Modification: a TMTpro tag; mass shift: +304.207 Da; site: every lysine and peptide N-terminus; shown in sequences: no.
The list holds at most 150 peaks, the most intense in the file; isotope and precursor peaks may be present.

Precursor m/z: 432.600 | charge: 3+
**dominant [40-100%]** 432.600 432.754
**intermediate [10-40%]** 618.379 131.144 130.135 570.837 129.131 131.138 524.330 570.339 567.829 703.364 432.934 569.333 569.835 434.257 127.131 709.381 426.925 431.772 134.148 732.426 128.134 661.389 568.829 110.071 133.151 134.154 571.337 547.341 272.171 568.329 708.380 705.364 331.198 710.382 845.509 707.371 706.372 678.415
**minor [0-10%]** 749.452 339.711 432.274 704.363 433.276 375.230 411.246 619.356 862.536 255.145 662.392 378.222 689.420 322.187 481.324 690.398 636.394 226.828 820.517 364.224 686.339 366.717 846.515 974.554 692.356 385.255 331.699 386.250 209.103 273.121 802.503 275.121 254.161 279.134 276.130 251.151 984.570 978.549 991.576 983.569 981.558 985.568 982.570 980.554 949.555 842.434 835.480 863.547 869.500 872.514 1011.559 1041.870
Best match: EIAHLRPR
Estimated probability: 0.99
Theoretical neutral mass: 1294.7794 Da | Matched intensity: 57% | Backbone bonds with an ion: 5 of 7 | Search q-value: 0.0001 | From protein: Asparagine--tRNA ligase (asnS, Q6MP15) | Protein's organism: Bdellovibrio bacteriovorus | Measured neutral mass: 1294.778 Da
Annotated peaks: imm(H) at 110.071 | reporter ion at 127.131 | reporter ion at 128.134 | reporter ion at 129.131 | reporter ion at 130.135 | reporter ion at 131.138 | reporter ion at 131.144 | reporter ion at 133.151 | reporter ion at 134.148 | reporter ion at 134.154 | internal-AH at 209.103 | internal-HL at 251.151 | y2-18 at 254.161 | y2-17 at 255.145 | y2 at 272.171 | internal-IAH at 322.187 | y5-17^2 at 331.198 | y5-17^2 iso1 at 331.699 | y5^2 at 339.711 | y6-17^2 at 366.717 | y6^2 at 375.230 | b4^2 at 378.222 | y3-17 at 411.246 | p-17^3 at 426.925 | p^3 at 432.600 | p^3 iso1 at 432.934 | b1 at 434.257 | y4-17 at 524.330 | b2 at 547.341 | b3 at 618.379 | y5-17 at 661.389 | y5-17 iso1 at 662.392 | y5 at 678.415 | y6-17 at 732.426 | y6 at 749.452 | y7-17 at 845.509 | y7-17 iso1 at 846.515 | y7 at 862.536 | y7 iso1 at 863.547

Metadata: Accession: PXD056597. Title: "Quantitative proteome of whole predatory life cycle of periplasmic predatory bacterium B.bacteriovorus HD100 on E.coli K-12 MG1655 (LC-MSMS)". Organism of origin: Bdellovibrio bacteriovorus HD100. Protein digestion was performed with trypsin. Acquired on Orbitrap Fusion Lumos.